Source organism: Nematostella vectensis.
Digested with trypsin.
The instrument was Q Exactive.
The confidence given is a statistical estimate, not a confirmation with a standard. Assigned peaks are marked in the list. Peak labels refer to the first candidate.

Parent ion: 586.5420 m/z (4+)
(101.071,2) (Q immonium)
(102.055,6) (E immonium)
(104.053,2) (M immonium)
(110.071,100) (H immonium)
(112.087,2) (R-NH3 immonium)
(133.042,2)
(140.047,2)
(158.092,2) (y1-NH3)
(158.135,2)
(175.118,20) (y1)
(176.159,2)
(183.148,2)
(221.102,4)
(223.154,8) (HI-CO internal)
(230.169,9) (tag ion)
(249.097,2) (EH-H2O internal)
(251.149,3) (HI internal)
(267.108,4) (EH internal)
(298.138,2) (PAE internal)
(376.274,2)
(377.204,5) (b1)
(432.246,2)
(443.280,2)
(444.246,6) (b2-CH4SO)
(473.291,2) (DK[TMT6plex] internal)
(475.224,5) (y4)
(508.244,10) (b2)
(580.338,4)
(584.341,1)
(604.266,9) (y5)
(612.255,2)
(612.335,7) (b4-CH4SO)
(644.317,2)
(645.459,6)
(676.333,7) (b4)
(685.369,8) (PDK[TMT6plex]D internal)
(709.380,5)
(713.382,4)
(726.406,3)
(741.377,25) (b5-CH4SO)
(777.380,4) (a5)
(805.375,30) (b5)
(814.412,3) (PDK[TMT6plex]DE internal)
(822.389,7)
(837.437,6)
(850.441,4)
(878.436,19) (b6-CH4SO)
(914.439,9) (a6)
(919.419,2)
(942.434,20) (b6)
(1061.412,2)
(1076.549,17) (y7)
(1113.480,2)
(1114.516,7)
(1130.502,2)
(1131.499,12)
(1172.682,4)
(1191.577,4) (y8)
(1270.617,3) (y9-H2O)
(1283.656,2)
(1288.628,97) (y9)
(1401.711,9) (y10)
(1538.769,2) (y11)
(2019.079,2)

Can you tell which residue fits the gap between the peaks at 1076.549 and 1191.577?
Taking the difference yields 115.028, in agreement with aspartate (D), residue mass 115.027.

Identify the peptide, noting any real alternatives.
[TMT6plex]-M[Oxidation]MPAEHIPDK[TMT6plex]DEQGDR
Estimated confidence: 98%

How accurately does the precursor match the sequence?
Using the theoretical m/z of 586.5423, one obtains an error of -0.5 ppm.